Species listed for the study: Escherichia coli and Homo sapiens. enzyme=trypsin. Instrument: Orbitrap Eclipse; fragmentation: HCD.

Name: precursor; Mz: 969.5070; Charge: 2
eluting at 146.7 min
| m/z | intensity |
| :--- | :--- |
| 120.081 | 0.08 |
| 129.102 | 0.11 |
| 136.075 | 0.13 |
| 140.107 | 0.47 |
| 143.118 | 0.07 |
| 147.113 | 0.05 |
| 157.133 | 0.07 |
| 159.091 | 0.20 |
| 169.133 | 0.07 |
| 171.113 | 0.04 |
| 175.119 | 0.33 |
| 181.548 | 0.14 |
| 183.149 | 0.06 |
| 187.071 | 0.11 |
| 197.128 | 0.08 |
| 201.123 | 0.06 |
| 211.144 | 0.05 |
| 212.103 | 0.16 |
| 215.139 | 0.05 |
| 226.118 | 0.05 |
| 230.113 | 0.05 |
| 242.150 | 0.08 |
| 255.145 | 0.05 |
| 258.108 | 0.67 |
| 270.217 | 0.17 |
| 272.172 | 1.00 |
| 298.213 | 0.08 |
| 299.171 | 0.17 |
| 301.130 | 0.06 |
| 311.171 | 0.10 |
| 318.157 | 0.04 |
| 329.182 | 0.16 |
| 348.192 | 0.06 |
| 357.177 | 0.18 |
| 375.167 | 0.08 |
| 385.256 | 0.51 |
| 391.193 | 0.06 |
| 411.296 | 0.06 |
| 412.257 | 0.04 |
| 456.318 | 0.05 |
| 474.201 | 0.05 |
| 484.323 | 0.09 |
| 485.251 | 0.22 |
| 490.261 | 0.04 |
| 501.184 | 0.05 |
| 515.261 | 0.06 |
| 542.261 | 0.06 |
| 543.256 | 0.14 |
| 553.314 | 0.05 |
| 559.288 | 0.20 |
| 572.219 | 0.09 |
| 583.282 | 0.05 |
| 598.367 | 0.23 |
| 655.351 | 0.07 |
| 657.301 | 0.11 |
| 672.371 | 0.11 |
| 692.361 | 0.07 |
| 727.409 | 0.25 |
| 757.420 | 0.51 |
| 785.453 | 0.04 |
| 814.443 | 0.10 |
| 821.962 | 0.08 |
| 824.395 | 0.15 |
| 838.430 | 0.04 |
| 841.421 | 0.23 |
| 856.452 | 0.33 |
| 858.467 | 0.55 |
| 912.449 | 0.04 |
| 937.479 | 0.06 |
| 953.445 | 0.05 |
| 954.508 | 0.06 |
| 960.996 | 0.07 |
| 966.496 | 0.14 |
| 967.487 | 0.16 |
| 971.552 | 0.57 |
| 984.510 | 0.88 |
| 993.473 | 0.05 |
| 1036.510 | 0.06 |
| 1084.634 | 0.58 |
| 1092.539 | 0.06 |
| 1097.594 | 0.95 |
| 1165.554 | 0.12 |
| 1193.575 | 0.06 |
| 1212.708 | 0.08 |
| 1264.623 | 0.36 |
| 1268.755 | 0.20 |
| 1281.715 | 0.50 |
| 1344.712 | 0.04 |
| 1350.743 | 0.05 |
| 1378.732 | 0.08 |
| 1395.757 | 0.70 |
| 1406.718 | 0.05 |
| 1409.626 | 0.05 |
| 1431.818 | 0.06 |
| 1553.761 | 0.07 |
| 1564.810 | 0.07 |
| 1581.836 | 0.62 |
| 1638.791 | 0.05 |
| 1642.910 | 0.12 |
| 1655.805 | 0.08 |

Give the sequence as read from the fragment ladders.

The precursor m/z of 969.5070 at charge 2+ translates to a neutral mass of 1936.999 Da.

With water plus a proton (19.018) as the starting point, the y ladder from the C-terminus reads:
y1 175.119: +156.101 = R
y2 272.172: +97.053 = P
y3 385.256: +113.084 = L/I
y4 484.323: +99.067 = V
y5 598.367: +114.044 = N
y6 727.409: +129.042 = E
y7 856.452: +129.043 = E
y8 984.510: +128.058 = Q
y9 1097.594: +113.084 = L/I
y 1281.715: +184.121 = perhaps A + L/I (order unknown)
y 1395.757: +114.042 = N
y 1581.836: +186.079 = W
The whole peptide (MH+) lies 356.17 above the last y ion, matching an open gap

Start at 1.007 (a proton) and follow the b series from the N-terminus:
b 187.071: +186.064 = perhaps W, or A + D, or E + G (order unknown)
b 258.108: +71.037 = A
b 357.177: +99.069 = V
b 543.256: +186.079 = W
b 657.301: +114.045 = N
b 841.421: +184.120 = perhaps A + L/I (order unknown)
b 954.508: +113.087 = L/I
b 1553.761: +599.253 = an open gap
Whole peptide (MH+, less water) minus the last b ion: 366.24 = an open gap

Combined: (186.064 Da)AVWN(184.120 Da)LQEENVLPR. These steps give only the mass of each gap. Leu and Ile weigh the same, so both are written L.

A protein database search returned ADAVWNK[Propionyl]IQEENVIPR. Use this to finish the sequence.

The gap of 186.064 is AD, calculated 186.064.
The gap of 184.120 is K[Propionyl], calculated 184.121.
Total: 1937.001 Da calculated, 1936.999 Da from the precursor.

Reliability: very likely
Peak labels: 143.118: internal AV-CO, 159.091: imm. W, 171.113: internal AV, 175.119: y1, 183.149: internal IP-CO, 187.071: b2, 211.144: internal IP, 230.113: a3, 242.150: internal IQ, 255.145: y2-NH3, 258.108: b3, 270.217: internal K[Propionyl]I-CO, 272.172: y2, 298.213: internal K[Propionyl]I, 299.171: internal NK[Propionyl], 301.130: internal WN, 329.182: a4, 357.177: b4, 385.256: y3, 412.257: internal NK[Propionyl]I, 484.323: y4, 485.251: internal WNK[Propionyl], 515.261: a5, 543.256: b5, 598.367: y5, 657.301: b6, 727.409: y6, 824.395: b7-NH3, 841.421: b7, 856.452: y7, 937.479: b8-NH3, 954.508: b8, 960.996: precursor-NH3 2+, 966.496: y8-H2O, 967.487: y8-NH3, 984.510: y8, 1097.594: y9, 1281.715: y10, 1378.732: y11-NH3, 1395.757: y11, 1553.761: b13, 1564.810: y12-NH3, 1581.836: y12